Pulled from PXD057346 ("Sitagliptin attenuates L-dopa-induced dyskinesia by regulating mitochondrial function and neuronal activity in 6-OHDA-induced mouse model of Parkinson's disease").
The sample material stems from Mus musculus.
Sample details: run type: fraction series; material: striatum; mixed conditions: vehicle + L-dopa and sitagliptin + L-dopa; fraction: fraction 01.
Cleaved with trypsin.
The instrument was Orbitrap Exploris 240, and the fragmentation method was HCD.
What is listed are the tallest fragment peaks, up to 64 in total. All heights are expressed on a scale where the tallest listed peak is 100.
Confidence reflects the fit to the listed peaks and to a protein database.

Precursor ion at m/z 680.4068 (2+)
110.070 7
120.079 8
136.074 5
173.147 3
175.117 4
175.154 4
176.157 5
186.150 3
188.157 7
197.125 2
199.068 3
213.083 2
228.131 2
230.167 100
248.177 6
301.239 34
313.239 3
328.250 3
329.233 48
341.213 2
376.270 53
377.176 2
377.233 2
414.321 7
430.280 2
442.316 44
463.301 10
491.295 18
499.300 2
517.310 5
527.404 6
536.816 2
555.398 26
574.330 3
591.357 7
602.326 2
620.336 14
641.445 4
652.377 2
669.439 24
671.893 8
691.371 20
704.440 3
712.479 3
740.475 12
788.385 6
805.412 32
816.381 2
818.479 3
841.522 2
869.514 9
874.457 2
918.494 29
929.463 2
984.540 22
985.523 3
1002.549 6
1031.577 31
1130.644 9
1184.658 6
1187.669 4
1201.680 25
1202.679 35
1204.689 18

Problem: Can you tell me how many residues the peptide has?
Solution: It has 8 residues.

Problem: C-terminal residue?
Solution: Lysine, K.

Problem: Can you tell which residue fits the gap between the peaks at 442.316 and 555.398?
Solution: Delta = 113.082; match: leucine or isoleucine (L/I) (residue mass 113.084).

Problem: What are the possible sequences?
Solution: [+229.1629]-VLLNAEDK[+229.1629]
Estimated probability: 99%

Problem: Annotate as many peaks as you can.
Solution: internal LN = 228.13 | intact tag = 230.17 | a1 = 301.24 | b1 = 329.23 | internal LLN = 341.21 | y1 = 376.27 | a2 = 414.32 | b2 = 442.32 | y2 = 491.30 | a3 = 527.40 | b3 = 555.40 | y3-18 = 602.33 | y3 = 620.34 | a4 = 641.45 | b4 = 669.44 | p-17^2 = 671.89 | y4 = 691.37 | a5 = 712.48 | b5 = 740.48 | y5-17 = 788.39 | y5 = 805.41 | a6 = 841.52 | b6 = 869.51 | y6 = 918.49 | b7 = 984.54 | y7 = 1031.58